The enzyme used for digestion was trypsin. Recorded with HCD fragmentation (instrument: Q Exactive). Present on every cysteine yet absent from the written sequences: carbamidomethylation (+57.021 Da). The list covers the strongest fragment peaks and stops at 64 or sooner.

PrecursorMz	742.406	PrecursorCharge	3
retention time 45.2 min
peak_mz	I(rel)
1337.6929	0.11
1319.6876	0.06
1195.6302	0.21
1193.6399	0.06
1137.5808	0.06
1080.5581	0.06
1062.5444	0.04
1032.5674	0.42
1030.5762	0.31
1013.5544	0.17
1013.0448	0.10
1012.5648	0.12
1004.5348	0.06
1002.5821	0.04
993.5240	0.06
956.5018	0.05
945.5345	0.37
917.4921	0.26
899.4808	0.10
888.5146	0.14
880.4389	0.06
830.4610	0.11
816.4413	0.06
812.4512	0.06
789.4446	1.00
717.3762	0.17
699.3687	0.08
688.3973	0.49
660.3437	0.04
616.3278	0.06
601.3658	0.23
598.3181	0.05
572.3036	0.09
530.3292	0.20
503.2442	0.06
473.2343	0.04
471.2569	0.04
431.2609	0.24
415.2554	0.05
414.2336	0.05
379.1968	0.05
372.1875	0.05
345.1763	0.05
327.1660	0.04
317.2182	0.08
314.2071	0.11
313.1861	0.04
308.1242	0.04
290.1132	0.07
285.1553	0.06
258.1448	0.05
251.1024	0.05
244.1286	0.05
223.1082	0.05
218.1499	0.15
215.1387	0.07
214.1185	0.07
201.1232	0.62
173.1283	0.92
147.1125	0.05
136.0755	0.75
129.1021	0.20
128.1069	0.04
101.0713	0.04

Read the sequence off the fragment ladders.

For precursor m/z 742.406 and charge 3+: neutral mass 2224.196 Da.

y series, C-terminal end first, starting from the mass of water plus a proton (19.018):
y1 147.1125: +128.0947 = K
y2 218.1499: +71.0374 = A
y3 317.2182: +99.0683 = V
y4 431.2609: +114.0427 = N
y5 530.3292: +99.0683 = V
y6 601.3658: +71.0366 = A
y7 688.3973: +87.0315 = S
y8 789.4446: +101.0473 = T
y9 888.5146: +99.0700 = V
y10 945.5345: +57.0199 = G
y11 1032.5674: +87.0329 = S
y12 1195.6302: +163.0628 = Y
From the last y ion to the intact peptide (MH+): 1029.57 = an open gap

For the b series, read from the N-terminus and start from a proton (1.007):
b2 201.1232: +200.1159 = a gap (could be L/I + S, or T + V, in either order)
b3 314.2071: +113.0839 = L/I
b4 415.2554: +101.0483 = T
b? 816.4413: +401.1859 = an open gap
b? 917.4921: +101.0508 = T
b? 1030.5762: +113.0841 = L/I
b? 1193.6399: +163.0637 = Y
b? 1337.6929: +144.0530 = a gap (could be G + S, in either order)

The steps fix <200.1159>LT<401.1859>TLYSGVTSAVNVAK, where a mass stands for residues that they leave open. L = Leu or Ile.

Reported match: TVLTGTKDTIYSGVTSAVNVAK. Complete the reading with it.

- TV: calculated 200.116, observed 200.1159
- GTKD: calculated 401.191, observed 401.1859
Whole peptide: calculated 2224.195 Da, measured 2224.196.

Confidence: almost certain, 99%
Assignments:
| m/z | ion |
|---|---|
| 147.1125 | y1+ |
| 218.1499 | y2+ |
| 317.2182 | y3+ |
| 431.2609 | y4+ |
| 530.3292 | y5+ |
| 601.3658 | y6+ |
| 688.3973 | y7+ |
| 789.4446 | y8+ |
| 888.5146 | y9+ |
| 945.5345 | y10+ |
| 1032.5674 | y11+ |
| 1195.6302 | y12+ |
| 598.3181 | y12++ |
| 956.5018 | y19++ |
| 1013.0448 | y20++ |
| 201.1232 | b2+ |
| 314.2071 | b3+ |
| 415.2554 | b4+ |
| 816.4413 | b8+ |
| 917.4921 | b9+ |
| 1030.5762 | b10+ |
| 1193.6399 | b11+ |
| 1337.6929 | b13+ |
| 1004.5348 | b20++ |
| 129.1021 | y1-H2O+ |
| 414.2336 | y4-NH3+ |
| 899.4808 | b9-H2O+ |
| 1012.5648 | b10-H2O+ |
| 1013.5544 | b10-NH3+ |
| 1319.6876 | b13-H2O+ |
| 660.3437 | b13-H2O++ |
| 173.1283 | a2+ |
| 1002.5821 | a10+ |
| 214.1185 | int. VN |
| 215.1387 | int. LT |
| 223.1082 | int. YS-CO |
| 244.1286 | int. KD |
| 251.1024 | int. YS |
| 258.1448 | int. GVT |
| 285.1553 | int. AVN |
| 290.1132 | int. YSG-H2O |
| 308.1242 | int. YSG |
| 313.1861 | int. VNV |
| 327.1660 | int. TKD-H2O |
| 345.1763 | int. TKD |
| 372.1875 | int. SAVN |
| 136.0755 | Y immonium |